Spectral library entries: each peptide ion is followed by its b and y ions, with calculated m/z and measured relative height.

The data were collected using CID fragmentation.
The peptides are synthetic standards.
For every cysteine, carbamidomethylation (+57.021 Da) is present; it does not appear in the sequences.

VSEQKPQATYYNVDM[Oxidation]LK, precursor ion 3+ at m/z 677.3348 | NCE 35
> 204.120 <0.2> "y3++"
> 260.197 <2.6> "y2"
> 311.167 <0.8> "y5++"
> 316.150 <2.6> "b3"
> 335.182 <0.5> "b6++"
> 368.189 <3.9> "y6++"
> 399.211 <2.1> "b7++"
> 407.232 <6.8> "y3"
> 434.730 <2.2> "b8++"
> 444.209 <10.6> "b4"
> 449.721 <16.3> "y7++"
> 485.254 <12.4> "b9++"
> 522.259 <42.9> "y4"
> 531.252 <19.7> "y8++"
> 566.785 <15.1> "b10++"
> 572.304 <13.5> "b5"
> 581.776 <6.2> "y9++"
> 617.295 <6.5> "y10++"
> 621.328 <31.5> "y5"
> 648.317 <23.0> "b11++"
> 681.324 <0.6> "y11++"
> 705.338 <19.1> "b12++"
> 729.850 <13.7> "y12++"
> 735.371 <67.3> "y6"
> 754.873 <29.9> "b13++"
> 793.898 <11.6> "y13++"
> 797.415 <5.6> "b7"
> 812.386 <7.6> "b14++"
> 857.927 <28.8> "y14++"
> 868.452 <10.1> "b8"
> 885.904 <7.1> "b15++"
> 898.434 <86.7> "y7"
> 922.448 <100.0> "y15++"
> 942.446 <14.2> "b16++"
> 965.964 <74.6> "y16++"
> 969.500 <14.0> "b9"
> 1061.497 <22.7> "y8"
> 1132.563 <11.9> "b10"
> 1162.545 <5.7> "y9"
> 1233.582 <1.5> "y10"
> 1295.627 <1.1> "b11"
> 1409.670 <0.1> "b12"
> 1458.693 <1.3> "y12"
> 1508.738 <0.2> "b13"

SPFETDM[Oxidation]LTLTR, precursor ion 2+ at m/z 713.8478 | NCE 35
> 276.167 <17.4> "y2"
> 332.160 <15.6> "b3"
> 375.713 <0.5> "y6++"
> 389.251 <31.7> "y3"
> 433.226 <5.7> "y7++"
> 461.203 <24.5> "b4"
> 483.750 <4.4> "y8++"
> 490.298 <42.7> "y4"
> 548.271 <0.9> "y9++"
> 562.251 <10.0> "b5"
> 603.382 <25.9> "y5"
> 621.805 <52.0> "y10++"
> 670.332 <46.4> "y11++"
> 677.278 <18.6> "b6"
> 750.418 <27.2> "y6"
> 824.313 <5.6> "b7"
> 865.445 <44.2> "y7"
> 937.397 <13.4> "b8"
> 966.492 <100.0> "y8"
> 1038.445 <10.9> "b9"
> 1095.535 <52.3> "y9"
> 1151.529 <7.1> "b10"
> 1242.604 <26.6> "y10"
> 1252.577 <4.6> "b11"
> 1339.656 <0.2> "y11"

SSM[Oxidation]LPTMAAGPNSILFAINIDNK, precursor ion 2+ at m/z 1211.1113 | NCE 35
> 376.183 <6.7> "y3"
> 435.191 <2.5> "b4"
> 489.267 <5.6> "y4"
> 532.244 <1.3> "b5"
> 603.310 <45.3> "y5"
> 624.353 <1.4> "y11++"
> 633.291 <3.9> "b6"
> 681.375 <1.6> "y12++"
> 716.394 <20.3> "y6"
> 758.412 <2.1> "y14++"
> 764.332 <8.0> "b7"
> 787.431 <33.0> "y7"
> 829.449 <2.8> "y16++"
> 835.369 <10.2> "b8"
> 906.406 <16.6> "b9"
> 934.499 <40.1> "y8"
> 945.493 <9.0> "y18++"
> 963.427 <12.9> "b10"
> 994.019 <66.5> "y19++"
> 1047.583 <38.7> "y9"
> 1050.562 <16.9> "y20++"
> 1060.480 <3.2> "b11"
> 1124.079 <3.7> "y21++"
> 1160.667 <5.7> "y10"
> 1167.595 <11.1> "y22++"
> 1174.523 <7.8> "b12"
> 1247.699 <8.4> "y11"
> 1261.555 <2.5> "b13"
> 1361.742 <1.8> "y12"
> 1374.639 <16.0> "b14"
> 1458.795 <37.6> "y13"
> 1487.723 <19.9> "b15"
> 1515.817 <100.0> "y14"
> 1586.854 <53.0> "y15"
> 1634.792 <15.0> "b16"
> 1657.891 <34.1> "y16"
> 1705.829 <14.9> "b17"
> 1788.931 <8.2> "y17"
> 1818.913 <30.1> "b18"
> 1889.979 <2.2> "y18"
> 1932.956 <5.7> "b19"
> 1987.032 <20.8> "y19"

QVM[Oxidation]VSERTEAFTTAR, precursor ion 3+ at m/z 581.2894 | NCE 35
> 175.119 <0.9> "y1"
> 224.629 <0.4> "y4++"
> 228.134 <2.7> "b2"
> 246.156 <2.0> "y2"
> 298.164 <3.7> "y5++"
> 333.682 <1.7> "y6++"
> 347.204 <8.9> "y3"
> 375.170 <1.1> "b3"
> 398.203 <0.7> "y7++"
> 423.711 <1.3> "b7++"
> 448.251 <26.1> "y4"
> 474.234 <4.0> "b8++"
> 474.238 <4.0> "b4"
> 526.778 <12.2> "y9++"
> 538.756 <5.0> "b9++"
> 561.270 <3.9> "b5"
> 574.274 <4.1> "b10++"
> 591.299 <17.2> "y10++"
> 595.320 <26.8> "y5"
> 634.815 <100.0> "y11++"
> 647.808 <0.9> "b11++"
> 666.357 <32.0> "y6"
> 684.349 <48.9> "y12++"
> 690.313 <4.8> "b6"
> 698.332 <1.0> "b12++"
> 748.856 <1.8> "b13++"
> 757.867 <73.8> "y13++"
> 784.375 <0.9> "b14++"
> 795.400 <4.1> "y7"
> 807.401 <1.5> "y14++"
> 846.414 <0.2> "b7"
> 896.447 <3.3> "y8"
> 947.461 <0.6> "b8"
> 1052.548 <0.1> "y9"
> 1076.504 <0.1> "b9"
> 1147.541 <0.1> "b10"

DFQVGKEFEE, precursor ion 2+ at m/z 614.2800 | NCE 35
> 263.103 <8.5> "b2"
> 277.103 <10.4> "y2"
> 338.177 <0.1> "b6++"
> 341.158 <0.3> "y5++"
> 369.669 <0.1> "y6++"
> 391.161 <39.1> "b3"
> 419.203 <0.4> "y7++"
> 424.171 <5.5> "y3"
> 476.232 <2.7> "b8++"
> 483.232 <25.1> "y8++"
> 490.230 <47.4> "b4"
> 540.753 <41.5> "b9++"
> 547.251 <7.8> "b5"
> 553.214 <6.5> "y4"
> 556.767 <8.3> "y9++"
> 675.346 <5.4> "b6"
> 681.309 <8.2> "y5"
> 738.330 <100.0> "y6"
> 804.389 <11.1> "b7"
> 837.399 <50.5> "y7"
> 951.457 <34.2> "b8"
> 965.457 <11.7> "y8"
> 1080.500 <62.4> "b9"

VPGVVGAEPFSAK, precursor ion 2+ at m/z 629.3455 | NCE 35
> 197.128 <1.1> "b2"
> 218.150 <0.6> "y2"
> 254.150 <18.6> "b3"
> 305.182 <1.6> "y3"
> 353.218 <29.6> "b4"
> 375.195 <0.1> "y7++"
> 403.706 <0.2> "y8++"
> 452.250 <15.9> "y4"
> 452.287 <15.9> "b5"
> 453.240 <4.9> "y9++"
> 502.774 <0.2> "y10++"
> 509.308 <3.0> "b6"
> 531.285 <1.2> "y11++"
> 549.303 <16.0> "y5"
> 579.811 <100.0> "y12++"
> 580.345 <100.0> "b7"
> 678.346 <7.2> "y6"
> 709.388 <8.1> "b8"
> 749.383 <9.4> "y7"
> 806.404 <65.8> "y8"
> 806.441 <65.8> "b9"
> 905.473 <74.2> "y9"
> 953.509 <1.2> "b10"
> 1004.541 <3.3> "y10"
> 1040.541 <1.1> "b11"
> 1061.563 <16.1> "y11"
> 1111.578 <2.6> "b12"
> 1158.615 <1.4> "y12"

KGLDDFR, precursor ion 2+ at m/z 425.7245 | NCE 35
> 175.119 <1.3> "y1"
> 186.124 <0.6> "b2"
> 207.621 <0.1> "b4++"
> 265.134 <0.1> "b5++"
> 299.208 <0.8> "b3"
> 322.187 <100.0> "y2"
> 333.166 <1.1> "y5++"
> 338.669 <0.2> "b6++"
> 361.677 <1.0> "y6++"
> 414.235 <4.4> "b4"
> 437.214 <4.3> "y3"
> 529.262 <69.8> "b5"
> 552.241 <2.2> "y4"
> 665.325 <2.9> "y5"
> 676.330 <0.8> "b6"
> 722.347 <31.3> "y6"

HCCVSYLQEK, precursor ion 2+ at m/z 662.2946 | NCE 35
> 276.155 <4.2> "y2"
> 298.097 <31.6> "b2"
> 384.200 <1.3> "y6++"
> 404.149 <7.4> "b6++"
> 404.214 <7.4> "y3"
> 433.735 <0.2> "y7++"
> 458.127 <4.0> "b3"
> 460.691 <5.2> "b7++"
> 517.298 <17.4> "y4"
> 557.196 <14.1> "b4"
> 589.242 <3.4> "b9++"
> 593.765 <50.7> "y9++"
> 644.228 <100.0> "b5"
> 680.361 <11.0> "y5"
> 767.393 <41.6> "y6"
> 807.291 <20.8> "b6"
> 866.462 <30.7> "y7"
> 920.375 <24.9> "b7"
> 1026.492 <74.2> "y8"
> 1048.434 <27.4> "b8"
> 1177.476 <19.6> "b9"
> 1186.523 <50.8> "y9"

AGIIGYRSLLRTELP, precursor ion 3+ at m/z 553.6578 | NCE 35
> 229.155 <1.7> "y2"
> 242.150 <5.4> "b3"
> 308.177 <0.1> "y5++"
> 355.234 <4.0> "b4"
> 364.719 <0.3> "y6++"
> 366.214 <1.3> "b7++"
> 409.730 <0.7> "b8++"
> 412.255 <1.3> "b5"
> 421.261 <0.3> "y7++"
> 459.245 <0.6> "y4"
> 464.777 <0.3> "y8++"
> 466.272 <5.5> "b9++"
> 522.814 <3.5> "b10++"
> 542.827 <0.6> "y9++"
> 575.319 <0.3> "b6"
> 600.864 <1.3> "b11++"
> 615.346 <2.0> "y5"
> 624.359 <3.9> "y10++"
> 652.870 <33.1> "y11++"
> 709.412 <23.2> "y12++"
> 715.909 <12.5> "b13++"
> 728.430 <7.3> "y6"
> 731.420 <0.4> "b7"
> 765.954 <3.7> "y13++"
> 772.451 <100.0> "b14++"
> 794.464 <2.8> "y14++"
> 818.452 <1.0> "b8"
> 841.514 <0.3> "y7"
> 928.546 <0.8> "y8"
> 931.536 <0.5> "b9"
> 1044.620 <0.1> "b10"

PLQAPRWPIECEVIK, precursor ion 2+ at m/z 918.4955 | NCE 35
> 260.197 <1.2> "y2"
> 339.203 <17.0> "b3"
> 359.265 <3.8> "y3"
> 410.240 <11.9> "b4"
> 425.240 <1.3> "b7++"
> 488.308 <8.8> "y4"
> 494.263 <2.5> "y8++"
> 507.293 <8.0> "b5"
> 530.309 <4.2> "b9++"
> 587.302 <5.4> "y9++"
> 594.830 <10.7> "b10++"
> 648.339 <23.7> "y5"
> 663.394 <23.8> "b6"
> 674.845 <20.2> "b11++"
> 739.366 <100.0> "b12++"
> 749.398 <8.3> "y12++"
> 777.381 <17.7> "y6"
> 788.901 <78.3> "b13++"
> 813.427 <14.4> "y13++"
> 845.443 <48.8> "b14++"
> 849.473 <53.8> "b7"
> 869.969 <21.1> "y14++"
> 946.526 <6.9> "b8"
> 987.518 <27.2> "y8"
> 1059.610 <26.8> "b9"
> 1173.597 <13.6> "y9"
> 1188.652 <51.4> "b10"
> 1329.698 <7.5> "y10"
> 1348.683 <7.6> "b11"
> 1426.751 <21.4> "y11"
> 1477.726 <39.2> "b12"
> 1497.788 <10.6> "y12"
> 1576.794 <53.5> "b13"
> 1689.878 <14.6> "b14"
> 1738.931 <0.7> "y14"

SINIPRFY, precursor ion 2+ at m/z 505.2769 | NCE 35
> 182.081 <1.6> "y1"
> 201.123 <12.7> "b2"
> 315.166 <16.9> "b3"
> 329.150 <1.7> "y2"
> 348.197 <0.4> "y5++"
> 405.219 <8.7> "y6++"
> 414.740 <1.0> "b7++"
> 428.250 <53.5> "b4"
> 461.761 <2.0> "y7++"
> 485.251 <1.6> "y3"
> 525.303 <0.7> "b5"
> 582.303 <100.0> "y4"
> 681.404 <2.7> "b6"
> 695.388 <9.6> "y5"
> 809.430 <61.8> "y6"
> 828.473 <3.4> "b7"

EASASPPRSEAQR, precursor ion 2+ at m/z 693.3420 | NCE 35
> 201.087 <0.8> "b2"
> 288.119 <2.0> "b3"
> 303.178 <2.5> "y2"
> 359.156 <1.4> "b4"
> 374.215 <27.7> "y3"
> 422.225 <0.9> "y7++"
> 442.217 <1.5> "b9++"
> 446.188 <1.3> "b5"
> 470.752 <25.9> "y8++"
> 503.257 <2.4> "y4"
> 506.738 <3.4> "b10++"
> 514.268 <6.8> "y9++"
> 543.241 <16.7> "b6"
> 549.786 <4.3> "y10++"
> 590.289 <13.3> "y5"
> 593.302 <16.8> "y11++"
> 606.286 <0.7> "b12++"
> 628.821 <100.0> "y12++"
> 746.390 <0.6> "y6"
> 796.395 <6.0> "b8"
> 843.443 <2.6> "y7"
> 883.427 <4.2> "b9"
> 940.496 <4.8> "y8"
> 1012.469 <29.7> "b10"
> 1027.528 <9.9> "y9"
> 1083.506 <22.7> "b11"
> 1098.565 <0.5> "y10"
> 1185.597 <1.4> "y11"
> 1211.565 <26.9> "b12"
> 1256.634 <0.4> "y12"

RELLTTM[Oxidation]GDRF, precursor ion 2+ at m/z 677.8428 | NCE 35
> 286.151 <8.0> "b2"
> 307.187 <1.0> "b5++"
> 321.139 <0.6> "y5++"
> 322.187 <100.0> "y2"
> 399.235 <4.2> "b3"
> 422.187 <0.9> "y7++"
> 431.229 <0.5> "b7++"
> 437.214 <2.2> "y3"
> 494.236 <9.0> "y4"
> 512.319 <45.4> "b4"
> 517.253 <0.9> "b9++"
> 535.271 <0.8> "y9++"
> 595.303 <59.5> "b10++"
> 599.792 <1.8> "y10++"
> 613.367 <15.5> "b5"
> 641.271 <7.9> "y5"
> 714.414 <9.5> "b6"
> 742.319 <3.0> "y6"
> 843.367 <5.2> "y7"
> 861.450 <9.5> "b7"
> 918.471 <2.9> "b8"
> 956.451 <2.9> "y8"
> 1033.498 <78.7> "b9"
> 1069.535 <7.1> "y9"
> 1189.599 <0.4> "b10"
> 1198.577 <9.8> "y10"

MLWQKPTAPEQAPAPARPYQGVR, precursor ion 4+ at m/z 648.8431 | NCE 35
> 230.137 <0.5> "y4++"
> 245.132 <5.4> "b2"
> 274.187 <0.8> "y2"
> 292.500 <0.6> "y7+++"
> 316.179 <2.3> "y8+++"
> 331.209 <2.8> "y3"
> 344.186 <2.6> "b5++"
> 348.530 <0.7> "y9+++"
> 360.195 <0.6> "y6++"
> 372.209 <1.7> "y10+++"
> 404.560 <10.3> "y11+++"
> 428.239 <4.1> "y12+++"
> 431.211 <6.9> "b3"
> 438.246 <1.9> "y7++"
> 443.236 <3.8> "b7++"
> 459.267 <1.9> "y4"
> 470.925 <2.6> "y13+++"
> 478.755 <3.8> "b8++"
> 522.291 <6.5> "y9++"
> 527.281 <4.4> "b9++"
> 546.290 <64.7> "y15+++"
> 559.270 <9.7> "b4"
> 591.802 <19.4> "b10++"
> 603.652 <7.4> "y17+++"
> 606.336 <100.0> "y11++"
> 622.331 <13.1> "y5"
> 625.330 <6.2> "b17+++"
> 641.854 <15.1> "y12++"
> 655.832 <1.2> "b11++"
> 678.701 <21.7> "y19+++"
> 687.365 <3.7> "b5"
> 691.350 <26.1> "b12++"
> 705.884 <15.2> "y13++"
> 719.383 <2.0> "y6"
> 721.387 <15.6> "y20+++"
> 739.877 <1.0> "b13++"
> 754.721 <3.1> "b20+++"
> 770.405 <4.1> "y14++"
> 773.728 <1.3> "b21+++"
> 775.395 <0.9> "b14++"
> 783.413 <69.9> "y21+++"
> 784.417 <1.5> "b6"
> 818.931 <12.3> "y15++"
> 821.108 <11.8> "y22+++"
> 823.922 <3.9> "b15++"
> 854.450 <1.7> "y16++"
> 859.440 <2.5> "b16++"
> 875.485 <1.0> "y7"
> 885.465 <1.6> "b7"
> 937.491 <0.7> "b17++"
> 946.522 <0.3> "y8"
> 953.500 <4.7> "y18++"
> 956.502 <20.8> "b8"
> 1017.548 <1.0> "y19++"
> 1043.574 <0.1> "y9"
> 1053.555 <2.2> "b9"
> 1067.549 <1.5> "b19++"
> 1081.577 <0.6> "y20++"
> 1114.612 <0.4> "y10"
> 1131.578 <1.0> "b20++"
> 1182.598 <2.6> "b10"
> 1211.664 <0.2> "y11"
> 1310.656 <0.2> "b11"
> 1381.693 <2.4> "b12"
> 1410.760 <0.2> "y13"